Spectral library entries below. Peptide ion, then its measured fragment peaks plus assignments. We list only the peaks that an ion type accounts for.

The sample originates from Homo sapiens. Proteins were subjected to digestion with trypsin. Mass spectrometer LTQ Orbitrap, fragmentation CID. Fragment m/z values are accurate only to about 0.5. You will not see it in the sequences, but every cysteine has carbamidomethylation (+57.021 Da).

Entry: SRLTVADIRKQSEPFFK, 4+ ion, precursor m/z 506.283
    427.51=100 y10^3+
    743.46=39 b7
    698.20=13 y11^2+
    421.53=12 y10-H2O^3+
    733.69=10 y12^2+
    489.57=9 y12^3+
    744.54=9 b7 isotope
    640.68=7 y10^2+
    538.36=6 y4
    557.45=5 b5
    458.34=3 b4
    571.05=3 b10^2+
    539.30=2 y4 isotope
    558.43=1 b5 isotope
ID confidence: very strong